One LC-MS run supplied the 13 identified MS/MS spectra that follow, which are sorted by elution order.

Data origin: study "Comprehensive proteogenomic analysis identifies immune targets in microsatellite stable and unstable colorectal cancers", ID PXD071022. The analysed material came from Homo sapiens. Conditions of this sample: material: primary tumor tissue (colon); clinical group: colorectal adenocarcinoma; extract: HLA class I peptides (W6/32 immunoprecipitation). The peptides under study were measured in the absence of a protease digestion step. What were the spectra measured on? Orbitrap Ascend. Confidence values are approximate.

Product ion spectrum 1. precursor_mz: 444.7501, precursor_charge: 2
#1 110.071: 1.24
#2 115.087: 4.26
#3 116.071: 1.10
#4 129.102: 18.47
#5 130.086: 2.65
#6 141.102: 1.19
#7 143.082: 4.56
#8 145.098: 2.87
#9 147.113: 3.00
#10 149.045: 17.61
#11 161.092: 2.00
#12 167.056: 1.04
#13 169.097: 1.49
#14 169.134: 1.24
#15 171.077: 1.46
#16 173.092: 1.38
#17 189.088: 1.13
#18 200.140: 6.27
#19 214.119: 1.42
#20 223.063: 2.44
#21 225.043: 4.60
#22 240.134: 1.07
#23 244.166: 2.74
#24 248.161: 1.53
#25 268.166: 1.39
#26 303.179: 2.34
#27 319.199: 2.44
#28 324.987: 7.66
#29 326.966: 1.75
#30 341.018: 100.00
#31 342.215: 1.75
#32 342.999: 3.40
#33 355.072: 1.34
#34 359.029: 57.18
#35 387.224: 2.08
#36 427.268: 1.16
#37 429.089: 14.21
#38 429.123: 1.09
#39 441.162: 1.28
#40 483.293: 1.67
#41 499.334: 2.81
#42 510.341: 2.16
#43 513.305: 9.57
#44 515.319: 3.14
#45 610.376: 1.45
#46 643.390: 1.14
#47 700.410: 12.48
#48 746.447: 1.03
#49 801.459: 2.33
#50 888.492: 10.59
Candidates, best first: {"STGGSPVRK": "very likely, 90%"}
Organism: Homo sapiens
Marked peaks: {"147.113": "y1+", "499.334": "y4+", "643.390": "y6+", "700.410": "y7+", "801.459": "y8+", "189.088": "b2+", "129.102": "y1-H2O+", "130.086": "y1-NH3+", "171.077": "b2-H2O+", "161.092": "a2+", "888.492": "precursor+"}

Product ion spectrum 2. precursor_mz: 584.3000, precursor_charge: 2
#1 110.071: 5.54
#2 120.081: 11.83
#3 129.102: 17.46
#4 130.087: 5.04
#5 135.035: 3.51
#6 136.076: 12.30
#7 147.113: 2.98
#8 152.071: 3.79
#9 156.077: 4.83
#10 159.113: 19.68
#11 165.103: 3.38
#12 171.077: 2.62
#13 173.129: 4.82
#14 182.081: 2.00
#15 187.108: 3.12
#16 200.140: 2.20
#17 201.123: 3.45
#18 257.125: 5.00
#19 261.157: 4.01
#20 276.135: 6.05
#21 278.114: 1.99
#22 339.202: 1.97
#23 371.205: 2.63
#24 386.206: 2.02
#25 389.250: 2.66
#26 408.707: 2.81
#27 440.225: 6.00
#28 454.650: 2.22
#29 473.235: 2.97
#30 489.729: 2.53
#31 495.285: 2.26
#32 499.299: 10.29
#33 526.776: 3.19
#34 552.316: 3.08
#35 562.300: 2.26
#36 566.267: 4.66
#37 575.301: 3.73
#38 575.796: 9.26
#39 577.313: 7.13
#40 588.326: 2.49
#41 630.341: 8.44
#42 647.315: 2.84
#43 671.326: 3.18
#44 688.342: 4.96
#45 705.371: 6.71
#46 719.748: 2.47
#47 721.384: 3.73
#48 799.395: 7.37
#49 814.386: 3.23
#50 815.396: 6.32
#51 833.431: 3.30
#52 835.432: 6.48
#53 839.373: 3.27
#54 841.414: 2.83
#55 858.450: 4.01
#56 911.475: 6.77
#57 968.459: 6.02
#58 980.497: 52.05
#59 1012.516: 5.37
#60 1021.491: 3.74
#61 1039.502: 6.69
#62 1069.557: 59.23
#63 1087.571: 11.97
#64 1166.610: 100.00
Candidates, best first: {"KAADFQLHTH": "very likely, 90%"}
Organism: Homo sapiens
Marked peaks: {"156.077": "y1+", "257.125": "y2+", "968.459": "y8+", "1039.502": "y9+", "200.140": "b2+", "386.206": "b4+", "911.475": "b8+", "1012.516": "b9+", "1021.491": "y9-H2O+", "575.301": "precursor-H2O++", "110.071": "Imm-H", "120.081": "Imm-F"}
Looks chimeric with: SVFQQGMKNK/2 at m/z 583.80, with y1+ 147.113, b2+ 187.108, y2+ 261.157, y3+ 389.250, y5+ 577.313, b6+ 647.315, y6+ 705.371, y7+ 833.431, y8+ 980.497

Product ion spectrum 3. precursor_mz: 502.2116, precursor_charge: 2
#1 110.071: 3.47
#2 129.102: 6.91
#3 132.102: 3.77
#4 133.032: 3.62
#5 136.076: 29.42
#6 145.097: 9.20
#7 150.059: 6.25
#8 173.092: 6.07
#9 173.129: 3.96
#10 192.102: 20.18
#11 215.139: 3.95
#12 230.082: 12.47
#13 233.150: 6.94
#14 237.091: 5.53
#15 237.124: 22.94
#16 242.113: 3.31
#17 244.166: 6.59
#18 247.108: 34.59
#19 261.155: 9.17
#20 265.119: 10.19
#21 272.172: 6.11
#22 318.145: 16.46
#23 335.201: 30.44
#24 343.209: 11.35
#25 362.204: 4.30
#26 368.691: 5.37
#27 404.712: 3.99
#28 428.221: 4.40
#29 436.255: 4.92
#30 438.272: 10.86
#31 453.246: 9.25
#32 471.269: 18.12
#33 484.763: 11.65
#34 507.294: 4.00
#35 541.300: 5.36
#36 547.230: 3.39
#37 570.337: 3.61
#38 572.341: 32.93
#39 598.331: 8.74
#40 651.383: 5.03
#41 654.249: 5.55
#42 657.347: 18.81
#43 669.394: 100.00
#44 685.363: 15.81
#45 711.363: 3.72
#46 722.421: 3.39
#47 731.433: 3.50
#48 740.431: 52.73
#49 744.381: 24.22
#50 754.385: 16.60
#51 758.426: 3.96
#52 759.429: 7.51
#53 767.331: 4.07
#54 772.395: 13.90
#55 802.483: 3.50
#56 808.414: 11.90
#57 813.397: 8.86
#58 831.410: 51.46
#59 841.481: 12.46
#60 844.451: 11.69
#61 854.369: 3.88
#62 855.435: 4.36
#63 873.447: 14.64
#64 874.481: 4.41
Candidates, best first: {"ASNEHDLSM": "very likely, 90%"}
Organism: Homo sapiens
Marked peaks: {"150.059": "y1+", "237.091": "y2+", "654.249": "b6+", "767.331": "b7+", "854.369": "b8+", "110.071": "Imm-H"}
Looks chimeric with: YTAPPLQSK/2 at m/z 502.77, with b2+ 265.119, y3+ 362.204, y5+ 572.341, y6+ 669.394, y7+ 740.431, y8+ 841.481

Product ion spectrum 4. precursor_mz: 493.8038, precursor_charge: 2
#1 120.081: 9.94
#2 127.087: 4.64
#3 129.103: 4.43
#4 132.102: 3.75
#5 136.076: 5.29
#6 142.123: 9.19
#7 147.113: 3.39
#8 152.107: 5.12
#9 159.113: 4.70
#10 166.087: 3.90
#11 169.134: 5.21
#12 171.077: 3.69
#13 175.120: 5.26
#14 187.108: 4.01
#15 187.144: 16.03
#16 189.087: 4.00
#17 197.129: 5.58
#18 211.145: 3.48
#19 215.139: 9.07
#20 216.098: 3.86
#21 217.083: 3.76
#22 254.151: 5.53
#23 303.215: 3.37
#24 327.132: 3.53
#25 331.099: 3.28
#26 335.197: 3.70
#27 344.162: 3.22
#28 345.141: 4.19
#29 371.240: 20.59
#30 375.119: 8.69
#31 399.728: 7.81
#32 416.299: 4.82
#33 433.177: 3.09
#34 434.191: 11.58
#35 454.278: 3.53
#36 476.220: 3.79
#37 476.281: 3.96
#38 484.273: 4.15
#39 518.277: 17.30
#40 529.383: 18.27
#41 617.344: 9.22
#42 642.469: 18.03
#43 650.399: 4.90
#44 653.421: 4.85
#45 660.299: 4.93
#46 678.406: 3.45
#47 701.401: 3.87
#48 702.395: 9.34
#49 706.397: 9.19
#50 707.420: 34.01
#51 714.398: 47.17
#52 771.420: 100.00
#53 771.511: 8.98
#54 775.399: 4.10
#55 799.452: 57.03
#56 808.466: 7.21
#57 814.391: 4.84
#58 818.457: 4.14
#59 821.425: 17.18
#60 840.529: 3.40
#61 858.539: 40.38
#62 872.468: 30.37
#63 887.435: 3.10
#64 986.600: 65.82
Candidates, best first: {"GASEIILRK": "very likely, 90%"}
Organism: Homo sapiens
Marked peaks: {"147.113": "y1+", "303.215": "y2+", "416.299": "y3+", "529.383": "y4+", "642.469": "y5+", "771.511": "y6+", "858.539": "y7+", "216.098": "b3+", "345.141": "b4+", "129.103": "y1-H2O+", "840.529": "y7-H2O+", "327.132": "b4-H2O+", "986.600": "precursor+"}
Looks chimeric with: VARPPGQDF/2 at m/z 493.76, with y1+ 166.087, y6+ 660.299, b7+ 706.397, b8+ 821.425, y8+ 887.435

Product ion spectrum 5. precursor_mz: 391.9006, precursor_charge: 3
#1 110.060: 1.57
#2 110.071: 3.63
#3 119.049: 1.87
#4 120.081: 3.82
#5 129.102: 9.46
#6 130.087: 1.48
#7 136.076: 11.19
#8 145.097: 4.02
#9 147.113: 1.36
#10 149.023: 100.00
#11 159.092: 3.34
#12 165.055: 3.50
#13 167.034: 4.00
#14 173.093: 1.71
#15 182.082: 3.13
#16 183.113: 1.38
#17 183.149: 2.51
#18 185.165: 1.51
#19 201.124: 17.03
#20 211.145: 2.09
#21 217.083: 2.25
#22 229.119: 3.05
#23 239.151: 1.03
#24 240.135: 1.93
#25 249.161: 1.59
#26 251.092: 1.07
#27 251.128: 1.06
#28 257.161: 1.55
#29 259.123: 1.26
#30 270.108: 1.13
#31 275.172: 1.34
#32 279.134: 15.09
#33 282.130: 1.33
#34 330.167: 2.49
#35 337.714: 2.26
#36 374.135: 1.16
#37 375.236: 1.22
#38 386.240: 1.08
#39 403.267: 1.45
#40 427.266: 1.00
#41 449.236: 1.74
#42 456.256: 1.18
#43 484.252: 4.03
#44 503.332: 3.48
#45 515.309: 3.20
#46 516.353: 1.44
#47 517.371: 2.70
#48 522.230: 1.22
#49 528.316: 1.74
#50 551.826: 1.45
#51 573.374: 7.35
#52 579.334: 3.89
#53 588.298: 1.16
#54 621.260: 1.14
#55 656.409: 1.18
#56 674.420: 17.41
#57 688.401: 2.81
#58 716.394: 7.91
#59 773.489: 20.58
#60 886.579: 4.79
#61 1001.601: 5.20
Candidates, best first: {"ATDIVTGLKQK": "near certain, 99%"}
Organism: Homo sapiens
Marked peaks: {"147.113": "y1+", "275.172": "y2+", "403.267": "y3+", "516.353": "y4+", "573.374": "y5+", "674.420": "y6+", "337.714": "y6++", "773.489": "y7+", "886.579": "y8+", "1001.601": "y9+", "551.826": "y10++", "173.093": "b2+", "129.102": "y1-H2O+", "130.087": "y1-NH3+", "257.161": "y2-H2O+", "386.240": "y3-NH3+", "656.409": "y6-H2O+", "270.108": "b3-H2O+", "145.097": "a2+", "330.167": "internal TDI", "427.266": "internal GLKQ"}

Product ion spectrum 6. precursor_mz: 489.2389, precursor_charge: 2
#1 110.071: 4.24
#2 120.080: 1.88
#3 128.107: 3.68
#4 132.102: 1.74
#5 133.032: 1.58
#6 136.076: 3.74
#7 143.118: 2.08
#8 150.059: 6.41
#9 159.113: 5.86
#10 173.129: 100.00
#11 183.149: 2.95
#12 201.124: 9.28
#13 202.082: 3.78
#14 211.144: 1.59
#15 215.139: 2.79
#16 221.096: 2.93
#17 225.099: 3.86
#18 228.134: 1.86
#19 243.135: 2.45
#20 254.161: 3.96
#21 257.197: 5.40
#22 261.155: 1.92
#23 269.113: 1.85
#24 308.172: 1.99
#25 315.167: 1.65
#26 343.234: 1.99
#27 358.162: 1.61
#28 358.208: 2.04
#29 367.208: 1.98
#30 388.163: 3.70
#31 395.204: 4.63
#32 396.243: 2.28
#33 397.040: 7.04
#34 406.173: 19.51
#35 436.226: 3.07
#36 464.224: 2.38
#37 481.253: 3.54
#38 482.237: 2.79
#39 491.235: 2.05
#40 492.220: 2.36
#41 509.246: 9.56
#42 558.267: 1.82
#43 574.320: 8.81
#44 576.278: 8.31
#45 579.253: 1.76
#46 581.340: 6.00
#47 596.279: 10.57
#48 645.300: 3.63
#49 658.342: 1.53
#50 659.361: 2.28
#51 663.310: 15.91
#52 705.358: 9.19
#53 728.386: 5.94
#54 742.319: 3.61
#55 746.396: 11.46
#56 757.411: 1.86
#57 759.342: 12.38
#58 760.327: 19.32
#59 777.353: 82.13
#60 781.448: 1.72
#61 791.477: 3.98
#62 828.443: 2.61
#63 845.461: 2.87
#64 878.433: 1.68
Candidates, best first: {"SINSGLHSY": "near certain, 99%"}
Organism: Homo sapiens
Marked peaks: {"269.113": "y2+", "406.173": "y3+", "576.278": "y5+", "663.310": "y6+", "777.353": "y7+", "201.124": "b2+", "315.167": "b3+", "388.163": "y3-H2O+", "558.267": "y5-H2O+", "645.300": "y6-H2O+", "759.342": "y7-H2O+", "760.327": "y7-NH3+", "173.129": "a2+", "202.082": "internal NS", "225.099": "internal HS", "228.134": "internal IN", "308.172": "internal GLH", "395.204": "internal SGLH", "110.071": "Imm-H", "136.076": "Imm-Y"}

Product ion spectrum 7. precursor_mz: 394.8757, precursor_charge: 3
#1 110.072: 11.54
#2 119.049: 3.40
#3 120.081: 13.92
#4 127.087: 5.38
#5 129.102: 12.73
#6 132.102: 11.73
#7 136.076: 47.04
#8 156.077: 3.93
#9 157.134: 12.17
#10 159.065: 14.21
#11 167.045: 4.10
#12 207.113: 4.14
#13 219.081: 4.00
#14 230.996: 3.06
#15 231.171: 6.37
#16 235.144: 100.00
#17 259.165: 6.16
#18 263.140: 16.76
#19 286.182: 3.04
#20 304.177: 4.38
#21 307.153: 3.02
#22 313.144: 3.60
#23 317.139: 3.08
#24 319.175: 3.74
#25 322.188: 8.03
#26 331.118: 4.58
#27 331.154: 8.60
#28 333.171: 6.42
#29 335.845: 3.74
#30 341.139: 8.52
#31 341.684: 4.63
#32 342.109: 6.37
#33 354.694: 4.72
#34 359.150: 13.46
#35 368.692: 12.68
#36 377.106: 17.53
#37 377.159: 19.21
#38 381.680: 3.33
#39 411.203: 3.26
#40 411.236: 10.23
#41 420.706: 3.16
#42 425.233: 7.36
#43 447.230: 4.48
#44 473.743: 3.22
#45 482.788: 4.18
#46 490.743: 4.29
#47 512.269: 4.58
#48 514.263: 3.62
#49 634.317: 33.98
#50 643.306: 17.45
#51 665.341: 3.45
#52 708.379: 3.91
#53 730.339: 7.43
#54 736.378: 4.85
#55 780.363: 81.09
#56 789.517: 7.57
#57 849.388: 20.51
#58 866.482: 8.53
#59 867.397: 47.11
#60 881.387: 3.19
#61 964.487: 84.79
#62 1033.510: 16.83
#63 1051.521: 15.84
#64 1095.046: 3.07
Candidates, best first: {"ALHERELDSL": "very likely, 95%"}
Organism: Homo sapiens
Marked peaks: {"132.102": "y1+", "322.188": "b3+", "736.378": "b6+", "368.692": "b6++", "425.233": "b7++", "964.487": "b8+", "1051.521": "b9+", "490.743": "y8-H2O++", "304.177": "b3-H2O+", "473.743": "b8-H2O++", "1033.510": "b9-H2O+", "157.134": "a2+", "708.379": "a6+", "514.263": "internal RELD", "110.072": "Imm-H"}

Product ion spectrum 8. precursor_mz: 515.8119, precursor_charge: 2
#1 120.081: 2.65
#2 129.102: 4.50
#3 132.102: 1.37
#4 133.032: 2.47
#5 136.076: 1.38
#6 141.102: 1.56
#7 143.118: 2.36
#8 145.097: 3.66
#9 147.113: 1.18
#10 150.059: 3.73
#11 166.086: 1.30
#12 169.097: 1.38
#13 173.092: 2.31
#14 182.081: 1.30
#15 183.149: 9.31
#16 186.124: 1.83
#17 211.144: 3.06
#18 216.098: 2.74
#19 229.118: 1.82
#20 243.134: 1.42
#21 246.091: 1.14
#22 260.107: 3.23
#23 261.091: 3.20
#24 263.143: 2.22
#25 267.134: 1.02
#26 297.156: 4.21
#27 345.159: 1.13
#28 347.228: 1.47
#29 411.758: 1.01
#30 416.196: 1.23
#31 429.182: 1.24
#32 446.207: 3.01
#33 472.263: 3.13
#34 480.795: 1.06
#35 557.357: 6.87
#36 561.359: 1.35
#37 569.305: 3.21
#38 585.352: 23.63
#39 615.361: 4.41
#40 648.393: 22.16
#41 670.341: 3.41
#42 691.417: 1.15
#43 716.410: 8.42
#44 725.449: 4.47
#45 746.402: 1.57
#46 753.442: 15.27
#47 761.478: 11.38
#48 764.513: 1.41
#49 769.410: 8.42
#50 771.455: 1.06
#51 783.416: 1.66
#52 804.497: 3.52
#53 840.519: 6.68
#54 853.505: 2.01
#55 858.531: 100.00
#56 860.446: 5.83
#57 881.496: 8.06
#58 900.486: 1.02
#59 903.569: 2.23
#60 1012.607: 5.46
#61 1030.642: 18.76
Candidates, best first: {"ATPLSTLSLK": "near certain, 99%"}
Organism: Homo sapiens
Marked peaks: {"147.113": "y1+", "347.228": "y3+", "561.359": "y5+", "648.393": "y6+", "761.478": "y7+", "858.531": "y8+", "173.092": "b2+", "129.102": "y1-H2O+", "840.519": "y8-H2O+", "145.097": "a2+", "183.149": "internal PL-CO", "211.144": "internal PL"}

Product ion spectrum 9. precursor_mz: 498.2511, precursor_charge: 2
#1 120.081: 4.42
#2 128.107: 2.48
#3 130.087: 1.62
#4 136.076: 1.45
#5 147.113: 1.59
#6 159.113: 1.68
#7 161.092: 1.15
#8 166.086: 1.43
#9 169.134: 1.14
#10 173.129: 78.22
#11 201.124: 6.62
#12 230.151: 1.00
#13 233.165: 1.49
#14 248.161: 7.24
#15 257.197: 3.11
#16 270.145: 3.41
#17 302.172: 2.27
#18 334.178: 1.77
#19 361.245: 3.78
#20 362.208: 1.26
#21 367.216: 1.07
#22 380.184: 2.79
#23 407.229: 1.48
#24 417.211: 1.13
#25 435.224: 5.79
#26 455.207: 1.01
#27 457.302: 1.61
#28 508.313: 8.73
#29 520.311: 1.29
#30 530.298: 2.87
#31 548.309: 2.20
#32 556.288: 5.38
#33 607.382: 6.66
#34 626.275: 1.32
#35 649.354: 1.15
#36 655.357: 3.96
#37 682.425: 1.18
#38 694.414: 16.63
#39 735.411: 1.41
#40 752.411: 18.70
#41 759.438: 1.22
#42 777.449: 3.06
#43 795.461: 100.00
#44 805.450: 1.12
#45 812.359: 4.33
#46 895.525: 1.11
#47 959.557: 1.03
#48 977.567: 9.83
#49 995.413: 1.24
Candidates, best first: {"AGDPVARYF": "very likely, 90%"}
Organism: Homo sapiens
Marked peaks: {"166.086": "y1+", "556.288": "y4+", "655.357": "y5+", "752.411": "y6+", "334.178": "b7++", "120.081": "Imm-F", "136.076": "Imm-Y"}
Looks chimeric with: SITSVFITK/2 at m/z 498.29, with y1+ 147.113, b2+ 201.124, y2+ 248.161, b3+ 302.172, y3+ 361.245, y4+ 508.313, y5+ 607.382, y6+ 694.414, y7+ 795.461

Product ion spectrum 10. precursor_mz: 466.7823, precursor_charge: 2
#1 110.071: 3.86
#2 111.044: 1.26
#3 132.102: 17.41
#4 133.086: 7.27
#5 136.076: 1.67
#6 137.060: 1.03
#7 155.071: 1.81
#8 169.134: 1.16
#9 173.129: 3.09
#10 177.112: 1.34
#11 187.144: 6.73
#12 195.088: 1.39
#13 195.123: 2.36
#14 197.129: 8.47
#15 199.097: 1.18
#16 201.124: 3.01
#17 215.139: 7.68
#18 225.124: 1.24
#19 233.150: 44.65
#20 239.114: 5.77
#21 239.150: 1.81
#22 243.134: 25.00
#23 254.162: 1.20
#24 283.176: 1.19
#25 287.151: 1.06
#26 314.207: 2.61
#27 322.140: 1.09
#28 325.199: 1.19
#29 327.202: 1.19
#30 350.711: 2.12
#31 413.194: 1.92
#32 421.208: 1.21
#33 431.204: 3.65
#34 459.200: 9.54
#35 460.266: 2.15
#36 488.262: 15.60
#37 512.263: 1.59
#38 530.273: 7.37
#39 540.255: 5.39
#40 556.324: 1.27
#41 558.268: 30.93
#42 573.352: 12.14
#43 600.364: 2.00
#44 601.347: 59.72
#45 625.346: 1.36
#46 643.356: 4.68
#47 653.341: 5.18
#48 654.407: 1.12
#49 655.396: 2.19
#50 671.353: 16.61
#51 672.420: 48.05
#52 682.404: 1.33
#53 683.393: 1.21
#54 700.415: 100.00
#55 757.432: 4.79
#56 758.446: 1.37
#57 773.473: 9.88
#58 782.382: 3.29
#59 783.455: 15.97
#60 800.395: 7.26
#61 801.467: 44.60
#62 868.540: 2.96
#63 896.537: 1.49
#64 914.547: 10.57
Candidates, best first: {"RPAYLVTL": "near certain, 99%"}
Organism: Homo sapiens
Marked peaks: {"132.102": "y1+", "233.150": "y2+", "254.162": "b2+", "325.199": "b3+", "488.262": "b4+", "601.347": "b5+", "700.415": "b6+", "350.711": "b6++", "801.467": "b7+", "215.139": "y2-H2O+", "314.207": "y3-H2O+", "758.446": "y7-H2O+", "682.404": "b6-H2O+", "683.393": "b6-NH3+", "783.455": "b7-H2O+", "460.266": "a4+", "573.352": "a5+", "672.420": "a6+", "773.473": "a7+", "173.129": "internal VT-CO", "201.124": "internal VT", "136.076": "Imm-Y"}

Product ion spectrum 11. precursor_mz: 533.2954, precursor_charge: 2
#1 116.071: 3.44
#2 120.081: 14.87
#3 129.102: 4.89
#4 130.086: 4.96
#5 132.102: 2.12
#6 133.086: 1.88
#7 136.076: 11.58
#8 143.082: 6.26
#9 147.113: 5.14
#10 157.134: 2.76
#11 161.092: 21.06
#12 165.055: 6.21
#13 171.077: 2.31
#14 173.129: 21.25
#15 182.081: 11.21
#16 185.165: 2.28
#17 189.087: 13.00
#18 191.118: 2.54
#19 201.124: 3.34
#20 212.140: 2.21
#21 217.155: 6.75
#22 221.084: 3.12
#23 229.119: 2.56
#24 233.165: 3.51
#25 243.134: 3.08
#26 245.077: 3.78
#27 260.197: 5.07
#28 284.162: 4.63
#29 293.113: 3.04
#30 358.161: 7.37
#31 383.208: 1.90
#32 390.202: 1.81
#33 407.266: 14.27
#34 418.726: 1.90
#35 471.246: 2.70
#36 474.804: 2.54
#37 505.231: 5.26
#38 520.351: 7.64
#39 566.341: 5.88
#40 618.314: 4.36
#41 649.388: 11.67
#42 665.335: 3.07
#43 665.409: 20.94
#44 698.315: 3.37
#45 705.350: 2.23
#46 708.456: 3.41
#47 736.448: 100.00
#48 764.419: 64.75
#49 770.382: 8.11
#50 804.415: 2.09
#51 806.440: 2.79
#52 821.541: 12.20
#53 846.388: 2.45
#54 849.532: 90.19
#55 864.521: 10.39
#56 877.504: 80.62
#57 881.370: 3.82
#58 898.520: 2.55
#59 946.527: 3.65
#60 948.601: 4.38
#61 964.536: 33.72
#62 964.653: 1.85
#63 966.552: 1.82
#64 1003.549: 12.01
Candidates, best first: {"TSLDEIFLK": "near certain, 99%"}
Organism: Homo sapiens
Marked peaks: {"147.113": "y1+", "260.197": "y2+", "407.266": "y3+", "520.351": "y4+", "649.388": "y5+", "764.419": "y6+", "877.504": "y7+", "964.536": "y8+", "189.087": "b2+", "129.102": "y1-H2O+", "130.086": "y1-NH3+", "946.527": "y8-H2O+", "171.077": "b2-H2O+", "284.162": "b3-H2O+", "161.092": "a2+", "173.129": "internal SL-CO", "201.124": "internal SL", "229.119": "internal LD", "243.134": "internal EI", "245.077": "internal DE", "358.161": "internal LDE", "390.202": "internal EIF", "471.246": "internal LDEI", "505.231": "internal DEIF", "120.081": "Imm-F"}

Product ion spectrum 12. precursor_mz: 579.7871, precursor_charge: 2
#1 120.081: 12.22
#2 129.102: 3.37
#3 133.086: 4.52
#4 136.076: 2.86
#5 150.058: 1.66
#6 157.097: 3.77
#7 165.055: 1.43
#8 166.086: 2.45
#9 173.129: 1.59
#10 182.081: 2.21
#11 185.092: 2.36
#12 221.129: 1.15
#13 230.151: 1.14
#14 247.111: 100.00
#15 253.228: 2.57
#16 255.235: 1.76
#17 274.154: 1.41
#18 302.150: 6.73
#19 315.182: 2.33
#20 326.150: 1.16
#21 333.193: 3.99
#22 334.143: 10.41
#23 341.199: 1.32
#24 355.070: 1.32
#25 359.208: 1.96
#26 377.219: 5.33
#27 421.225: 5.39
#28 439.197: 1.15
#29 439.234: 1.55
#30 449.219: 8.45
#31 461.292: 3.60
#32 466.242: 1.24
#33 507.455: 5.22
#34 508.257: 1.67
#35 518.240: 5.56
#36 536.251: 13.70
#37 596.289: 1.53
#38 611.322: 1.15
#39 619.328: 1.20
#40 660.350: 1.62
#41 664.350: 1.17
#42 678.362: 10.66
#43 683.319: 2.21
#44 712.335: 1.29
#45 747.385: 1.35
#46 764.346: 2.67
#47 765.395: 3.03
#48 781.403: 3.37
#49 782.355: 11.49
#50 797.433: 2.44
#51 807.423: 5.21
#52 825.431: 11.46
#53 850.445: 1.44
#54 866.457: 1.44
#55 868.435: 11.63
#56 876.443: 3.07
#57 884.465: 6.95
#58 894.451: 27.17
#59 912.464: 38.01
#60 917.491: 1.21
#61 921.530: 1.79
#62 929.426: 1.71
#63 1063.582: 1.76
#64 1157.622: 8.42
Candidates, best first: {"KTFPGFFSPM": "near certain, 99%"}
Organism: Homo sapiens
Marked peaks: {"150.058": "y1+", "247.111": "y2+", "334.143": "y3+", "782.355": "y7+", "929.426": "y8+", "230.151": "b2+", "377.219": "b3+", "678.362": "b6+", "825.431": "b7+", "912.464": "b8+", "764.346": "y7-H2O+", "359.208": "b3-H2O+", "660.350": "b6-H2O+", "807.423": "b7-H2O+", "894.451": "b8-H2O+", "797.433": "a7+", "884.465": "a8+", "157.097": "internal SP-CO", "185.092": "internal SP", "302.150": "internal FPG", "439.197": "internal GFFS", "449.219": "internal FPGF", "536.251": "internal PGFFS", "120.081": "Imm-F"}

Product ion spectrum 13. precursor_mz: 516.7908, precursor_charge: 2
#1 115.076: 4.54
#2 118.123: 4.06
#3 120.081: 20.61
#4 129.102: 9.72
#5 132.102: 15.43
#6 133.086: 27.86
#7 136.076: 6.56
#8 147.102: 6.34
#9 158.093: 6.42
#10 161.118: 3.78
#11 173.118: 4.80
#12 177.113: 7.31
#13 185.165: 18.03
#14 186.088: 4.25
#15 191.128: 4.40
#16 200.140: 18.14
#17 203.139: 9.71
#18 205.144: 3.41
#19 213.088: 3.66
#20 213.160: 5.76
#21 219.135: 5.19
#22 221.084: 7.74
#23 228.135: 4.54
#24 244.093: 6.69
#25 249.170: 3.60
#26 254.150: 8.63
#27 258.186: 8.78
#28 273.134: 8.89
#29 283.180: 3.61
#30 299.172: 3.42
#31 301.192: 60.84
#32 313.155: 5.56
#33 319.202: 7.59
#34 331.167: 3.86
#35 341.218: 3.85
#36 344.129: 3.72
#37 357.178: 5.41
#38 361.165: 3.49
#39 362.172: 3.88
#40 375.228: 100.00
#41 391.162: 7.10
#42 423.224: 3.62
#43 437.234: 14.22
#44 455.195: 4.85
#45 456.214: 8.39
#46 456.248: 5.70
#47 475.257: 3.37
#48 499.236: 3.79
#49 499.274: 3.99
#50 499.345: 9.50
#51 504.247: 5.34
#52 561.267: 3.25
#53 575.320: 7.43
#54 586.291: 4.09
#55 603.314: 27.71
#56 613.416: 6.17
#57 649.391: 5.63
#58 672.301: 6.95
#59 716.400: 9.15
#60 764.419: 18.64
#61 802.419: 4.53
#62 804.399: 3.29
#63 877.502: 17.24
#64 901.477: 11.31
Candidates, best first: {"VIQDFINAL": "near certain, 99%"}
Organism: Homo sapiens
Marked peaks: {"132.102": "y1+", "203.139": "y2+", "213.160": "b2+", "341.218": "b3+", "456.248": "b4+", "603.314": "b5+", "716.400": "b6+", "901.477": "b8+", "299.172": "y3-H2O+", "586.291": "b5-NH3+", "185.165": "a2+", "575.320": "a5+", "357.178": "internal IQD", "391.162": "internal QDF", "504.247": "internal IQDF", "120.081": "Imm-F"}